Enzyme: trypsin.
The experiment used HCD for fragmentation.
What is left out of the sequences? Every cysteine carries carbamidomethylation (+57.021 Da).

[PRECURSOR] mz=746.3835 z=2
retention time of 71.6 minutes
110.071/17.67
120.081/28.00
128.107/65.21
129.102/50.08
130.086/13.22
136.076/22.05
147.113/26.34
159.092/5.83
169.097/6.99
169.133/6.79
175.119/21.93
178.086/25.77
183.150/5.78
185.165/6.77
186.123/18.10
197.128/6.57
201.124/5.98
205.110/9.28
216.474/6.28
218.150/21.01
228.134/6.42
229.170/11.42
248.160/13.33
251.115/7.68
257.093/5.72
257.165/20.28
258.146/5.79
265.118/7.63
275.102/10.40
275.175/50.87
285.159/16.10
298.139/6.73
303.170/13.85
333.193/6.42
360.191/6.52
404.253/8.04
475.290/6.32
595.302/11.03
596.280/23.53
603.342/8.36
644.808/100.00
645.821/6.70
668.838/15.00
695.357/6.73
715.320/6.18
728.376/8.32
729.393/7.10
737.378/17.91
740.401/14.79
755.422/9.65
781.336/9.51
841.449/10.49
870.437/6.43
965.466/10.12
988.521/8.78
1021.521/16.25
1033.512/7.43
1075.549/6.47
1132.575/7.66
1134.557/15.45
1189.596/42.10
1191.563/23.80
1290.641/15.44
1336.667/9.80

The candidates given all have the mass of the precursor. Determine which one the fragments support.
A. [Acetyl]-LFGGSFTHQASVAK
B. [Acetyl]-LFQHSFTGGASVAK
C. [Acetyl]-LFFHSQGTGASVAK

Candidate A. Matched b and y fragment ions: 16 for A, 9 for B and 9 for C.

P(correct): 85%
Explained peaks:
mz,ion
147.113,y1+
218.150,y2+
404.253,y4+
475.290,y5+
603.342,y6+
740.401,y7+
841.449,y8+
988.521,y9+
1075.549,y10+
1132.575,y11+
1189.596,y12+
595.302,y12++
1336.667,y13+
668.838,y13++
303.170,b2+
360.191,b3+
129.102,y1-H2O+
130.086,y1-NH3+
201.124,y2-NH3+
285.159,b2-H2O+
128.107,a1+
275.175,a2+
737.378,precursor-H2O++
258.146,internal-ASV
110.071,immonium H
120.081,immonium F